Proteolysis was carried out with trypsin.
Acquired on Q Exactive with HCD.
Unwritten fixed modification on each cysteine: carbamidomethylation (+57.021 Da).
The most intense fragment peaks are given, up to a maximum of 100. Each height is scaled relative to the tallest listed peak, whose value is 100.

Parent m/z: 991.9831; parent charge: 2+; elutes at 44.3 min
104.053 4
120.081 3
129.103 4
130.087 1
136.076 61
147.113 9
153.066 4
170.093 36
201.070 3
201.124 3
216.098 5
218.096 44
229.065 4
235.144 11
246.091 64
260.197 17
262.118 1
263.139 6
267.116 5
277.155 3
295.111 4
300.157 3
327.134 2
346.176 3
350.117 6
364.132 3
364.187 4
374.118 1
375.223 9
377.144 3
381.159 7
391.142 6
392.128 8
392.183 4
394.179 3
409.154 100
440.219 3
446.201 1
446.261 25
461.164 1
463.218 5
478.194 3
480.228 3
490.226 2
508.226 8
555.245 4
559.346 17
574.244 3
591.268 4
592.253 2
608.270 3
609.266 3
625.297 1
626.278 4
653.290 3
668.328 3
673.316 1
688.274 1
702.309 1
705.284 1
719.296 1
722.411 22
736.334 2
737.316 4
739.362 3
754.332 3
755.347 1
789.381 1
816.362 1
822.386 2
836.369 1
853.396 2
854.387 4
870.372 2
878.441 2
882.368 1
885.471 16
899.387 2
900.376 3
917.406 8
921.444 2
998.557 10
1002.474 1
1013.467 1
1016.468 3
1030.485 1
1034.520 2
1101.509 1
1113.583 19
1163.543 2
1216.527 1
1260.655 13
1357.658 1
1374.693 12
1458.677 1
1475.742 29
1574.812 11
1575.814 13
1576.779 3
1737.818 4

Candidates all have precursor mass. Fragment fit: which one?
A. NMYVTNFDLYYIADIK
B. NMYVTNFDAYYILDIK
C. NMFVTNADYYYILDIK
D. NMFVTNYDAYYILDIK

NMYVTNFDLYYIADIK, choice A. Matched fragment ions of the b and y series: 17 for A, 14 for B, 4 for C and 7 for D.

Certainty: 99%
Fragment matches:
- b3, 409.154
- b2, 246.091
- imm. Y, 136.076
- a2, 218.096
- y12, 1475.742
- y4, 446.261
- y6, 722.411
- y9, 1113.583
- y2, 260.197
- y5, 559.346
- y7, 885.471
- y10, 1260.655
- y13 isotope, 1575.814
- y11, 1374.693
- y13, 1574.812
- int(YV-CO), 235.144
- y8, 998.557
- y3, 375.223
- y1, 147.113
- b3-NH3, 392.128
- b4, 508.226
- a3, 381.159
- int(YV), 263.139
- b3-H2O, 391.142
- int(YIAD), 463.218
- int(TN), 216.098
- int(MY-CO), 267.116
- int(DLY), 392.183
- y1-H2O, 129.103
- int(YVT), 364.187
- int(DLYY), 555.245
- int(MY), 295.111
- b2-NH3, 229.065
- imm. M, 104.053
- int(TNFD), 478.194
- imm. F, 120.081
- int(VT), 201.124
- int(LY), 277.155
- int(YVT-H2O), 346.176
- int(NFD), 377.144
- int(MYV), 394.179
- b5, 609.266
- int(LYY), 440.219
- a4, 480.228
- int(IAD), 300.157
- int(YY), 327.134
- int(NFDL), 490.226
- y1-NH3, 130.087
- int(NF), 262.118
- y11-NH3, 1357.658